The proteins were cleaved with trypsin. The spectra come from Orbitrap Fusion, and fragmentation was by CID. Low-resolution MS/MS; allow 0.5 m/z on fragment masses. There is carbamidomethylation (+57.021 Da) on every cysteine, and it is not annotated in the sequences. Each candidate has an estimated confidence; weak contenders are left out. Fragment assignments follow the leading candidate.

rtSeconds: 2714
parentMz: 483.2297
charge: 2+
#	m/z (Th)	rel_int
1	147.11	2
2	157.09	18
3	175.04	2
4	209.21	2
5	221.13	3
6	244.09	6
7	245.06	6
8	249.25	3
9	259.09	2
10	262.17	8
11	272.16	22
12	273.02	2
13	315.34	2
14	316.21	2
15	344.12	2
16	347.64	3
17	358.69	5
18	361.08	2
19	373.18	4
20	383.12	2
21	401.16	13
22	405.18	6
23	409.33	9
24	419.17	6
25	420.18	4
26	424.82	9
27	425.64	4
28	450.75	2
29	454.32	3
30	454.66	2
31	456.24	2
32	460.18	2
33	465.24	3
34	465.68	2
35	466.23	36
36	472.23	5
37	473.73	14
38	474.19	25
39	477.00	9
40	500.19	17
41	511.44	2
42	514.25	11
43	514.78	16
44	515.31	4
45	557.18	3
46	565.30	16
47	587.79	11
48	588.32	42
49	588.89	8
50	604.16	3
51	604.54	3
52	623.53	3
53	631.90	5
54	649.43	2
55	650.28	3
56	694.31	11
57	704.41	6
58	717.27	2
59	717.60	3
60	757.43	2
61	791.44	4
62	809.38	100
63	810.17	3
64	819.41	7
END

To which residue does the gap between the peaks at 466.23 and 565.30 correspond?
The match is valine (V): gap 99.07, residue mass 99.07.

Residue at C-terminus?
Lysine, i.e. K.

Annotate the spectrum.
y1 at 147.11 | y2 at 262.17 | y3 at 409.33 | y4 at 466.23 | y5 at 565.30 | y6 at 694.31 | y6++ at 347.64 | y7 at 809.38 | y7++ at 405.18 | b2 at 157.09 | b3 at 272.16 | b4 at 401.16 | b5 at 500.19 | b6 at 557.18 | b7 at 704.41 | b8 at 819.41 | b4-H2O at 383.12 | a4 at 373.18 | a5 at 472.23 | parent-H2O++ at 474.19

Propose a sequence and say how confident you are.
GVDEVGFDK
Certainty: very strong, 99%

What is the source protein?
GDP-mannose 4,6-dehydratase (AB1Y20_007264, A0AB34IUS4), residues 299 to 307.

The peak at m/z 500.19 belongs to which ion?
The ion observed at m/z 500.19 is b5. It represents the first 5 residues (GVDEV), charge 1+.

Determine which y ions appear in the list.
y1, y2, y3, y4, y5, y6 and y7.